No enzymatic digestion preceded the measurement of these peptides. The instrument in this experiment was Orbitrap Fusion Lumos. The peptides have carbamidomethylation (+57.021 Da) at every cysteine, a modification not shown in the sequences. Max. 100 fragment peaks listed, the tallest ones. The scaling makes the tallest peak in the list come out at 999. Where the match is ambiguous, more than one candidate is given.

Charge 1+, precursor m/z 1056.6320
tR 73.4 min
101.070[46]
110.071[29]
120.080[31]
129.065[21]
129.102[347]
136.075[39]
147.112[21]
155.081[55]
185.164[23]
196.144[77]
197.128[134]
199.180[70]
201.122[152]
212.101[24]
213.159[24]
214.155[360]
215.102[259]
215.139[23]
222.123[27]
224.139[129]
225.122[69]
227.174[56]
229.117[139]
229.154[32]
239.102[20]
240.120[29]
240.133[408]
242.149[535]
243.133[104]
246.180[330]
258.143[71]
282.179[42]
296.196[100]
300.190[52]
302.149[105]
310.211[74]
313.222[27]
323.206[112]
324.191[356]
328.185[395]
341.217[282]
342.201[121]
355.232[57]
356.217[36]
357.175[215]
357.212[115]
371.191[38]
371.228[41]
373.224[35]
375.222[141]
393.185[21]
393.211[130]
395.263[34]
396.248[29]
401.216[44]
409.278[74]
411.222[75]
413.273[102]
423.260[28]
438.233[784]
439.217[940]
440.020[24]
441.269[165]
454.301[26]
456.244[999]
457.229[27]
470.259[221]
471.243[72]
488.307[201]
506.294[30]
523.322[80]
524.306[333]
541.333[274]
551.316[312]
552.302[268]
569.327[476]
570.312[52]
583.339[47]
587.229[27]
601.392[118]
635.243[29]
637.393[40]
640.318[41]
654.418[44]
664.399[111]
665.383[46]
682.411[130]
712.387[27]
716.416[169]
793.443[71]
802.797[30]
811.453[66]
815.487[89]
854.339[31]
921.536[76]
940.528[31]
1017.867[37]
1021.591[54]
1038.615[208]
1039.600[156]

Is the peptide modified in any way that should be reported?
No, none to report.

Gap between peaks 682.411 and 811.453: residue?
The two peaks differ by 129.042; this matches glutamate (E), residue mass 129.043.

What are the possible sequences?
QLVDIIEKV
Match confidence: 99%

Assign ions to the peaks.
{"246.18": "y2", "375.22": "y3", "488.31": "y4", "601.39": "y5", "716.42": "y6", "815.49": "y7", "242.15": "b2", "341.22": "b3", "456.24": "b4", "569.33": "b5", "682.41": "b6", "811.45": "b7", "357.21": "y3-H2O", "438.23": "b4-H2O", "439.22": "b4-NH3", "551.32": "b5-H2O", "552.30": "b5-NH3", "664.40": "b6-H2O", "665.38": "b6-NH3", "793.44": "b7-H2O", "921.54": "b8-H2O", "101.07": "a1", "214.16": "a2", "313.22": "a3", "541.33": "a5", "654.42": "a6", "1038.62": "prec-H2O", "1039.60": "prec-NH3", "185.16": "int LV-CO", "199.18": "int II-CO", "201.12": "int DI-CO", "213.16": "int LV", "215.10": "int VD", "215.14": "int IE-CO", "225.12": "int IE-H2O", "227.17": "int II", "229.12": "int DI", "240.13": "int EK-H2O", "243.13": "int IE", "258.14": "int EK", "328.19": "int LVD", "342.20": "int DII", "356.22": "int IIE", "371.23": "int IEK", "441.27": "int LVDI", "471.24": "int DIIE"}